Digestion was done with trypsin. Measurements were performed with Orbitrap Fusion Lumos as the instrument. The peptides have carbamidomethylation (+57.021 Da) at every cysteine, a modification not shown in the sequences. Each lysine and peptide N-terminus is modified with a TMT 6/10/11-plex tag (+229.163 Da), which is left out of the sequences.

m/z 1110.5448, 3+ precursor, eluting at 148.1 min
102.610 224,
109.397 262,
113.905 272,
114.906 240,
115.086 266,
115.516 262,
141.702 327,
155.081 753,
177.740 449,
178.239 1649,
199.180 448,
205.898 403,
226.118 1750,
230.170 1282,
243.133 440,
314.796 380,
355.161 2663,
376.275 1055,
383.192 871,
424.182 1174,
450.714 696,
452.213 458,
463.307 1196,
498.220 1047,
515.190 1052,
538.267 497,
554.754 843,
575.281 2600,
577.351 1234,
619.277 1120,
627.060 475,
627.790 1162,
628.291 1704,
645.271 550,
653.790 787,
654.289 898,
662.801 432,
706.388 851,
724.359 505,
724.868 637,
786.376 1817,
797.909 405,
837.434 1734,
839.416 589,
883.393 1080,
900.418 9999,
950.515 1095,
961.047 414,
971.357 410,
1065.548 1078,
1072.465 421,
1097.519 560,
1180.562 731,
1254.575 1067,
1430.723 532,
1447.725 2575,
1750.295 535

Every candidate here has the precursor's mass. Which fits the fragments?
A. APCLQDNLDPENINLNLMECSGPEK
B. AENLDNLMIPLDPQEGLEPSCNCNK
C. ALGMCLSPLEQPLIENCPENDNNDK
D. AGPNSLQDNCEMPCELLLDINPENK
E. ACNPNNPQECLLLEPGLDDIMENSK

Result: E, ACNPNNPQECLLLEPGLDDIMENSK. The counts of b and y ions that match are 1 for A, 3 for B, 1 for C, 1 for D and 14 for E.

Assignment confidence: firm, 99%
Ions assigned: 376.28: y1+, 463.31: y2+, 577.35: y3+, 706.39: y4+, 837.43: y5+, 950.52: y6+, 1065.55: y7+, 1180.56: y8+, 1447.73: y11+, 724.36: y11++, 575.28: b3+, 786.38: b5+, 900.42: b6+, 1254.58: b9+, 883.39: b6-NH3+, 155.08: int PG, 226.12: int PQ, 243.13: int LE, 355.16: int PQE, 383.19: int PGLD, 498.22: int PGLDD, 515.19: int PQEC, 230.17: tag ion